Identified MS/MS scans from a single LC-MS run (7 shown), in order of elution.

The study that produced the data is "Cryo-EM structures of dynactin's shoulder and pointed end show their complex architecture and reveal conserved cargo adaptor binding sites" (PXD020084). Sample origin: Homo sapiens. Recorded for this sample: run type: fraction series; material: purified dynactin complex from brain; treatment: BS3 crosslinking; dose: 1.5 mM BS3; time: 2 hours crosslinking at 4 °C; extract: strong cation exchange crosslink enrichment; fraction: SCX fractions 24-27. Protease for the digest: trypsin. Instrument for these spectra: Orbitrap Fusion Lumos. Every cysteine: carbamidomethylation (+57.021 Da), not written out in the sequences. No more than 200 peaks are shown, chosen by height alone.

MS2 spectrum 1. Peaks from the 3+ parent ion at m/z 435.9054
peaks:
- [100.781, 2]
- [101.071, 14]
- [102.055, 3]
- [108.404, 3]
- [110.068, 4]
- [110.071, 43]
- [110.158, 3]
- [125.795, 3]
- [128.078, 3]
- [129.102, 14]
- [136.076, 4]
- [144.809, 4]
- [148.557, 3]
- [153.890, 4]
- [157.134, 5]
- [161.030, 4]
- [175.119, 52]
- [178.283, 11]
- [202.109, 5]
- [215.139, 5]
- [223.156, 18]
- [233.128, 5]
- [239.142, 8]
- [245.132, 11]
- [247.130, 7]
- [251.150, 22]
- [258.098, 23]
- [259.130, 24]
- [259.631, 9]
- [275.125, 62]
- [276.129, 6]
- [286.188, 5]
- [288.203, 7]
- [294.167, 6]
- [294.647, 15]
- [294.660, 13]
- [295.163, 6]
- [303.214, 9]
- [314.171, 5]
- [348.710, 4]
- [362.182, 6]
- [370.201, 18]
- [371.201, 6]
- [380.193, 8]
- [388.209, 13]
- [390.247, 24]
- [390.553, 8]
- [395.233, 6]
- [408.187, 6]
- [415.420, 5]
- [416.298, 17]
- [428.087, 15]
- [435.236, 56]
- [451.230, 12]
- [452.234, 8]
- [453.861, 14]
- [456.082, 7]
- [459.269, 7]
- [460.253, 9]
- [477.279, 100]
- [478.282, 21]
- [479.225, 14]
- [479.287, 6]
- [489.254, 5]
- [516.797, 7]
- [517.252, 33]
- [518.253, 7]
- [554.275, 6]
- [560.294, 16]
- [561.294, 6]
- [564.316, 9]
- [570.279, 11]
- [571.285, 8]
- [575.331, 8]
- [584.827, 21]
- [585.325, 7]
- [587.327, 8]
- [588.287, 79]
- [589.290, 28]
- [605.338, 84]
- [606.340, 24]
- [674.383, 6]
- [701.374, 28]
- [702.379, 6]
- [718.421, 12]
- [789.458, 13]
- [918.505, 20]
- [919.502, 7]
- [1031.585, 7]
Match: HHLEALQSSKR
Assignment confidence: very strong, 99%
Monoisotopic mass: 1304.6949 Da
Identified fragments:
- 477.279: y4
- 605.338: y5
- 588.287: b5
- 275.125: b2
- 175.119: y1
- 110.071: imm. H
- 517.252: b4
- 589.290: b5 iso1
- 701.374: b6
- 259.130: b4^2
- 390.247: y3
- 606.340: y5 iso1
- 251.150: int(HL)
- 584.827: y10^2
- 478.282: y4 iso1
- 918.505: y8
- 370.201: b3-18
- 223.156: int(HL-28)
- 560.294: a5
- 294.647: b5^2
- 101.071: imm. Q
- 388.209: b3
- 789.458: y7
- 294.660: y5-17^2
- 451.230: int(HLEA)
- 718.421: y6
- 570.279: b5-18
- 259.631: b4^2 iso1
- 303.214: y2
- 460.253: y4-17
- 587.327: y5-18
- 571.285: b5-18 iso1
- 380.193: int(HLE)
- 452.234: int(HLEA) iso1
- 239.142: y4^2
- 459.269: y4-18
- 919.502: y8 iso1
- 1031.585: y9
- 585.325: y10^2 iso1
- 247.130: a2
- 518.253: b4 iso1
- 362.182: int(HLE-18)
- 295.163: y5-17^2 iso1
- 371.201: b3-18 iso1
- 702.379: b6 iso1
- 479.287: y4 iso2
- 561.294: a5 iso1
- 395.233: y7^2
- 294.167: y5-18^2
- 276.129: b2 iso1
- 286.188: y2-17
- 314.171: int(LEA)
- 489.254: a4
- 102.055: imm. E

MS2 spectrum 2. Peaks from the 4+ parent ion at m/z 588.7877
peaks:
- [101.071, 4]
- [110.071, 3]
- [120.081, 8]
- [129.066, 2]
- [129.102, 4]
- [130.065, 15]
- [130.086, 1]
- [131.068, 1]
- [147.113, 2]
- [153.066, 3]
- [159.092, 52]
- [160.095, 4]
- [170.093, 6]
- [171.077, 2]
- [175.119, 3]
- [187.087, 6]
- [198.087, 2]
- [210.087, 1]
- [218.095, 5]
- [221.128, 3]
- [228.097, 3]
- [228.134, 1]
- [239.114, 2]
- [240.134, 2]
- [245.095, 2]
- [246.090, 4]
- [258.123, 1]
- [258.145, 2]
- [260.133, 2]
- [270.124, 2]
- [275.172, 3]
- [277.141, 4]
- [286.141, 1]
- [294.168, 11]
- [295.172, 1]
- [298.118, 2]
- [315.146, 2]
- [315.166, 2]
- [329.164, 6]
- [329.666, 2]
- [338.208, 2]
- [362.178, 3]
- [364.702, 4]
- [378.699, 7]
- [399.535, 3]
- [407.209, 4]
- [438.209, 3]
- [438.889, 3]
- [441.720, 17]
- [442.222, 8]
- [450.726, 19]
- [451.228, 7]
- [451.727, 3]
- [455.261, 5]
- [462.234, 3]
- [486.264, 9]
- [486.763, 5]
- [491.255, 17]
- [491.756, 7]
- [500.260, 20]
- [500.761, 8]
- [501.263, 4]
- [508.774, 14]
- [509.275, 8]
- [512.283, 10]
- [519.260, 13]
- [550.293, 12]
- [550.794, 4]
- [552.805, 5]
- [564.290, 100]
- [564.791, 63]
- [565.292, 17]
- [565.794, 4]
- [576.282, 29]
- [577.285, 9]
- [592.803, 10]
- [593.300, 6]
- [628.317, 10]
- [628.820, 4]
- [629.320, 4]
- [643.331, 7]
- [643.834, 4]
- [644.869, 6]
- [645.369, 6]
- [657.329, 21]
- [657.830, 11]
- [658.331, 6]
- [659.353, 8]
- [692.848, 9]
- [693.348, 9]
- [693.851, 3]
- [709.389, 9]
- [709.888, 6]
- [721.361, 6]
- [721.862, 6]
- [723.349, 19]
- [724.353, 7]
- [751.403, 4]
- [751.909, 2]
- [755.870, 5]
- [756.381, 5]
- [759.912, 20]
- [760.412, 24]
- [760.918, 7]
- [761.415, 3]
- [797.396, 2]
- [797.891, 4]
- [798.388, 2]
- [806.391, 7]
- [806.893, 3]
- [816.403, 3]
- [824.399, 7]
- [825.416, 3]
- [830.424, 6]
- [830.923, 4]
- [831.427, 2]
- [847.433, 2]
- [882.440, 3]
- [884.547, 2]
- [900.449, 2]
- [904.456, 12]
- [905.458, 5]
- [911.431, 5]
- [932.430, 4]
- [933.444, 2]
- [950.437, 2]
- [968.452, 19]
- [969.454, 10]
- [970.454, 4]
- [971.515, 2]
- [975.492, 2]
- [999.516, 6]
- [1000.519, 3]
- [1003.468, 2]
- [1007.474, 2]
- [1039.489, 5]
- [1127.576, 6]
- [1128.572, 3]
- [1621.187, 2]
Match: HRPHEVGSVQWAGSTFGPM(ox)QK
Assignment confidence: very strong, 99%
Monoisotopic mass: 2351.1229 Da
Identified fragments:
- 564.290: b10^2
- 564.791: b10^2 iso1
- 159.092: imm. W
- 576.282: y5
- 657.329: b5
- 500.260: b9^2
- 968.452: y9
- 723.349: y6
- 450.726: b8^2
- 491.255: b9-18^2
- 441.720: b8-18^2
- 565.292: b10^2 iso2
- 519.260: y4
- 904.456: y9-64
- 294.168: b2
- 969.454: y9 iso1
- 512.283: y5-64
- 693.348: b12^2 iso1
- 577.285: y5 iso1
- 692.848: b12^2
- 442.222: b8-18^2 iso1
- 500.761: b9^2 iso1
- 120.081: imm. F
- 659.353: y6-64
- 378.699: b6^2
- 491.756: b9-18^2 iso1
- 824.399: y7
- 451.228: b8^2 iso1
- 724.353: y6 iso1
- 806.391: y7-18
- 721.361: b13^2
- 329.164: b5^2
- 658.331: b5 iso1
- 999.516: b9
- 721.862: b13^2 iso1
- 1127.576: b10
- 755.870: b14-18^2
- 905.458: y9-64 iso1
- 1039.489: y10
- 455.261: y4-64
- 911.431: y8
- 129.102: y1-18
- 277.141: b2-17
- 970.454: y9 iso2
- 160.095: imm. W iso1
- 101.071: imm. Q
- 407.209: b7^2
- 565.794: b10^2 iso3
- 501.263: b9^2 iso2
- 451.727: b8^2 iso2
- 693.851: b12^2 iso2
- 462.234: b12^3
- 1128.572: b10 iso1
- 882.440: b8-18
- 110.071: imm. H
- 1000.519: b9 iso1
- 362.178: y6^2
- 275.172: y2
- 847.433: y8-64
- 315.146: int(QW)
- 975.492: y10-64
- 258.145: y2-17
- 260.133: y4^2
- 245.095: int(PM(ox))
- 950.437: y9-18
- 315.166: int(SVQ)
- 129.066: int(AG)
- 329.666: b5^2 iso1
- 971.515: a9
- 900.449: b8
- 147.113: y1
- 228.134: y4-64^2
- 258.123: int(WA)
- 130.086: y1-17
- 295.172: b2 iso1
- 286.141: int(EVG)

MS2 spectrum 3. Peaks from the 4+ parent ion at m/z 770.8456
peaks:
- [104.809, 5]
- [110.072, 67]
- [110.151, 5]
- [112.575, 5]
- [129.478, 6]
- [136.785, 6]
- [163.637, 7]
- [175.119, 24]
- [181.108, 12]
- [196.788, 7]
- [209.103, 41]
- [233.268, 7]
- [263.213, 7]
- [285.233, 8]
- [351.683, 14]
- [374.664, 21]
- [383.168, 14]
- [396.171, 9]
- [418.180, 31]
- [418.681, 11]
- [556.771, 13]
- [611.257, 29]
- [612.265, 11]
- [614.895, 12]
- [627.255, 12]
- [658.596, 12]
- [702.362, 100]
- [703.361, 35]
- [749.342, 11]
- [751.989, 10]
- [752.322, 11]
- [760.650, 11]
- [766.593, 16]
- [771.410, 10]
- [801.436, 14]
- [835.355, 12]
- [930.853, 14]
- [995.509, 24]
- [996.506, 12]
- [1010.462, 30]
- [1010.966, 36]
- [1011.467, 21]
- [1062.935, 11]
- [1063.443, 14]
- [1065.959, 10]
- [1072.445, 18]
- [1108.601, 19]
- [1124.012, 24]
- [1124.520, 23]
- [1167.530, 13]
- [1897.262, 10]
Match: HASSPMHSPEPDCCHELLGHVPMLADR
Assignment confidence: strong, 90%
Monoisotopic mass: 3079.3521 Da
Identified fragments:
- 702.362: y6
- 110.072: imm. H
- 209.103: b2
- 1010.966: y17^2 iso1
- 703.361: y6 iso1
- 418.180: b8^2
- 1010.462: y17^2
- 611.257: b6
- 995.509: y9
- 175.119: y1
- 374.664: b7^2
- 1011.467: y17^2 iso2
- 1108.601: y10
- 766.593: p-17^4
- 1063.443: b19-18^2 iso1
- 383.168: b4
- 351.683: y6^2
- 801.436: y7
- 996.506: y9 iso1
- 835.355: b8
- 181.108: a2
- 418.681: b8^2 iso1
- 612.265: b6 iso1
- 749.342: y19^3
- 1062.935: b19-18^2
- 760.650: b20^3

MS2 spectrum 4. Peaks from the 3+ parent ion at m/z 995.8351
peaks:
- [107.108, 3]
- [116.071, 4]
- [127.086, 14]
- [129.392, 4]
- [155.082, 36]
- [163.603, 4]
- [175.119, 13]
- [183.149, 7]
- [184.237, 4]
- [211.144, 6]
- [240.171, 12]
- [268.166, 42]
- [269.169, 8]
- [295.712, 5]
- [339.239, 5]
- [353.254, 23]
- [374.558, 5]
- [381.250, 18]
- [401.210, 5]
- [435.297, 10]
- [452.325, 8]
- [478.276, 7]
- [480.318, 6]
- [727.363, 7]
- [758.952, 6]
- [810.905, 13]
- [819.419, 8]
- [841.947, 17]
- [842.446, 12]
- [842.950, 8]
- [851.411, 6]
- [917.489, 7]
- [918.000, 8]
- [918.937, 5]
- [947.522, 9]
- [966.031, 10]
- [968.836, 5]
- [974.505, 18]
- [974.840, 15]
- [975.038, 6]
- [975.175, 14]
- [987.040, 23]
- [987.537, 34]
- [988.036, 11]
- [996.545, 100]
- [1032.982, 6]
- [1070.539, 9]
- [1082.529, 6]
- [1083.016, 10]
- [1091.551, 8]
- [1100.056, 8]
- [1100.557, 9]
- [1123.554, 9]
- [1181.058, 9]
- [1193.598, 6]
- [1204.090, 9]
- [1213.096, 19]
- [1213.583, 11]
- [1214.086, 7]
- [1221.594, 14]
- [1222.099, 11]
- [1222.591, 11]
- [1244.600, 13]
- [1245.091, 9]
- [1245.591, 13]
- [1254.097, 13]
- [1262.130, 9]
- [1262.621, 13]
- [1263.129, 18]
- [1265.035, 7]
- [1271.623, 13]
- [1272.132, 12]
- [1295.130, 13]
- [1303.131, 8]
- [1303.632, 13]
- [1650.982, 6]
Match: GPLLVQDVVFTDEM(ox)AHFDRERIPER
Assignment confidence: strong, 90%
Monoisotopic mass: 2984.4814 Da
Identified fragments:
- 268.166: b3
- 155.082: b2
- 353.254: a4
- 974.505: p-64^3
- 381.250: b4
- 974.840: p-64^3 iso1
- 975.175: p-64^3 iso2
- 127.086: a2
- 1303.632: y21^2 iso1
- 175.119: y1
- 240.171: a3
- 1181.058: y19-17^2
- 1303.131: y21^2
- 452.325: a5
- 269.169: b3 iso1
- 478.276: y7^2
- 480.318: b5
- 851.411: y13^2
- 1032.982: y16^2
- 401.210: y3

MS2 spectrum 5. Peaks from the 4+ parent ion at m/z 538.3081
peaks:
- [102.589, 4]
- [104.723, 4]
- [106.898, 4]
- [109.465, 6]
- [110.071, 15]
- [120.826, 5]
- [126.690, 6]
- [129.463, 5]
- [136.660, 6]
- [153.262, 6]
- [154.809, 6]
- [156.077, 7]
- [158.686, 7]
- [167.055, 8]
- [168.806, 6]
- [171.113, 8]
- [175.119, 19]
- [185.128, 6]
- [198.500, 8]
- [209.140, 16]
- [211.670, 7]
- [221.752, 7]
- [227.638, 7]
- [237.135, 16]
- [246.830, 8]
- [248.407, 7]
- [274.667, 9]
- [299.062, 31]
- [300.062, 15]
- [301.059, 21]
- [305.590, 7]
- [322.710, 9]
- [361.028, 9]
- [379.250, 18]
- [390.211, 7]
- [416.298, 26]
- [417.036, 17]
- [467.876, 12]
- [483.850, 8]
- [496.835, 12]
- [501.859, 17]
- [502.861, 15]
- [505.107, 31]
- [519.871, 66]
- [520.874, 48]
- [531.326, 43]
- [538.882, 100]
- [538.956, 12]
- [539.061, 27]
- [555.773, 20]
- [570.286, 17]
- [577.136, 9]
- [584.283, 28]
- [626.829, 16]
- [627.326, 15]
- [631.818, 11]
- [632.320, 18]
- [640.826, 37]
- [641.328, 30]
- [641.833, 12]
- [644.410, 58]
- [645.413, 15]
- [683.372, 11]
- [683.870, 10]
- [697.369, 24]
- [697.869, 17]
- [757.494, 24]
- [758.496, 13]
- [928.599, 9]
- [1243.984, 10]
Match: HVGNKTECALLGLLLDLKR
Assignment confidence: strong, 90%
Monoisotopic mass: 2149.2041 Da
Identified fragments:
- 644.410: y5
- 531.326: y4
- 640.826: b12^2
- 641.328: b12^2 iso1
- 416.298: y3
- 697.369: b13^2
- 757.494: y6
- 555.773: b10^2
- 175.119: y1
- 379.250: y6^2
- 697.869: b13^2 iso1
- 237.135: b2
- 209.140: a2
- 645.413: y5 iso1
- 110.071: imm. H
- 758.496: y6 iso1
- 641.833: b12^2 iso2
- 631.818: b12-18^2
- 322.710: y5^2
- 171.113: int(LG)
- 185.128: int(AL)

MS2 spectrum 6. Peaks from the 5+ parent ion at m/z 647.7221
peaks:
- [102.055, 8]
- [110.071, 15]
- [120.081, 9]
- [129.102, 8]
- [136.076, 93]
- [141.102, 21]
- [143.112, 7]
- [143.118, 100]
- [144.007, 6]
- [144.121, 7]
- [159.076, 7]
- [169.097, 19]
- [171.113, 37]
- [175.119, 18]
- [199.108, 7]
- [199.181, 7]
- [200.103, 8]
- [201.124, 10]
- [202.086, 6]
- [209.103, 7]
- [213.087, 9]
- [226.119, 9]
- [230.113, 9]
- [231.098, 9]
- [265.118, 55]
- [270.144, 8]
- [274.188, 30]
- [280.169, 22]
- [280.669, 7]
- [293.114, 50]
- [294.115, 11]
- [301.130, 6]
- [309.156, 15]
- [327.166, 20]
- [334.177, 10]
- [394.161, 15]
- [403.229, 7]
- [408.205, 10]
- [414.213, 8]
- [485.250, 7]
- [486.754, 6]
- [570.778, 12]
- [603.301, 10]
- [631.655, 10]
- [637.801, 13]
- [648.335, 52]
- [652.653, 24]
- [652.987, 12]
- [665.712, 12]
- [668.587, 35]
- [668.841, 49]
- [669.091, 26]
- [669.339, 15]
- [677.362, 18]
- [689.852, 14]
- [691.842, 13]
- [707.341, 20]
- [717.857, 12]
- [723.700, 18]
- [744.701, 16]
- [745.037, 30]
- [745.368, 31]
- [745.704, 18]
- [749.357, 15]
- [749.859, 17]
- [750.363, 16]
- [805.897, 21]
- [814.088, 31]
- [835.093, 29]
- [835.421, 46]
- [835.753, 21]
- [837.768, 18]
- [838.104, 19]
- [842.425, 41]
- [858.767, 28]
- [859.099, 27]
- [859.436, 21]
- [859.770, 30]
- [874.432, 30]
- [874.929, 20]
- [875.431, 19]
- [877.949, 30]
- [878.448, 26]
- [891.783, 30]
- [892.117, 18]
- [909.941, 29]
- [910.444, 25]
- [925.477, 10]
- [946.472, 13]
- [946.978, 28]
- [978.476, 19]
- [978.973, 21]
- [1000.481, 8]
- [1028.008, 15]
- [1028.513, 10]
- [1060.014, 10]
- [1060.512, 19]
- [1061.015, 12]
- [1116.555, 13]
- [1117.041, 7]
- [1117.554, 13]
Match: GIYETPAGTILYHAHLDIEAFTM(ox)DREVR
Assignment confidence: very strong, 99%
Monoisotopic mass: 3233.5815 Da
Identified fragments:
- 143.118: a2
- 136.076: imm. Y
- 265.118: int(YE-28)
- 293.114: int(YE)
- 835.421: y21^3 iso1
- 842.425: y14-64^2
- 171.113: b2
- 745.368: y18^3 iso2
- 874.432: y14^2
- 274.188: y2
- 877.949: y15-64^2
- 745.037: y18^3 iso1
- 859.770: y22^3 iso3
- 909.941: y15^2
- 835.093: y21^3
- 946.978: y16-64^2 iso1
- 858.767: y22^3
- 859.099: y22^3 iso1
- 878.448: y15-64^2 iso1
- 910.444: y15^2 iso1
- 652.653: y16^3
- 280.169: y4^2
- 835.753: y21^3 iso2
- 141.102: int(PA-28)
- 805.897: y13^2
- 978.973: y16^2 iso1
- 859.436: y22^3 iso2
- 327.166: int(TPAG)
- 874.929: y14^2 iso1
- 169.097: int(PA)
- 875.431: y14^2 iso2
- 978.476: y16^2
- 1060.512: y17^2 iso1
- 745.704: y18^3 iso3
- 175.119: y1
- 749.859: y12^2 iso1
- 744.701: y18^3
- 750.363: y12^2 iso2
- 749.357: y12^2
- 1028.008: y17-64^2
- 110.071: imm. H
- 394.161: int(YET)
- 946.472: y16-64^2
- 691.842: y11^2
- 1116.555: y18^2
- 652.987: y16^3 iso1
- 1061.015: y17^2 iso2
- 570.778: y9^2
- 294.115: int(YE) iso1
- 1028.513: y17-64^2 iso1
- 1060.014: y17^2
- 334.177: b3
- 230.113: int(AGT)
- 120.081: imm. F
- 226.119: int(PAG)
- 213.087: int(ET-18)
- 231.098: int(ET)
- 414.213: int(LYH)
- 102.055: imm. E
- 270.144: int(TPA)
- 209.103: int(HA)
- 159.076: int(GT)
- 485.250: int(LYHA)
- 199.108: int(TP)
- 280.669: y4^2 iso1
- 144.121: a2 iso1
- 403.229: y3
- 301.130: int(YH)

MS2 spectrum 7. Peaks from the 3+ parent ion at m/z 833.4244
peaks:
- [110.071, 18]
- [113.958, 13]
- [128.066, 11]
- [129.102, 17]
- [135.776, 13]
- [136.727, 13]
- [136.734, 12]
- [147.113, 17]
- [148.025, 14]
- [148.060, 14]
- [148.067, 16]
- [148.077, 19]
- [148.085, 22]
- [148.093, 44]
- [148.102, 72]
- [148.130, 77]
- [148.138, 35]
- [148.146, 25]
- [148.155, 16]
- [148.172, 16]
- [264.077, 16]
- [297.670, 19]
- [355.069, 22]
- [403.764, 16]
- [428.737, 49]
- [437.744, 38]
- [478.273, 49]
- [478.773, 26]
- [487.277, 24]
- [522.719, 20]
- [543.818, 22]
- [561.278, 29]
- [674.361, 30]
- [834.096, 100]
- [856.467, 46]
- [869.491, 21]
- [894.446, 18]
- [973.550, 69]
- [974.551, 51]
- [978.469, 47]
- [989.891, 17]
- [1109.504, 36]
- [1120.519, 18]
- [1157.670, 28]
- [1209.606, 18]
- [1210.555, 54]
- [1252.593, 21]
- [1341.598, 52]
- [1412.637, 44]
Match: RFAADIISVLAMTMSGERECLK
Assignment confidence: strong, 90%
Monoisotopic mass: 2497.2491 Da
Identified fragments:
- 973.550: b9
- 1210.555: y10
- 1341.598: y11
- 974.551: b9 iso1
- 478.273: b9-18^2
- 428.737: b8-18^2
- 978.469: y8
- 856.467: b8-18
- 1412.637: y12
- 437.744: b8^2
- 1109.504: y9
- 674.361: b6
- 561.278: b5
- 1157.670: b11
- 478.773: b9-18^2 iso1
- 487.277: b9^2
- 543.818: b10^2
- 147.113: y1
- 129.102: y1-18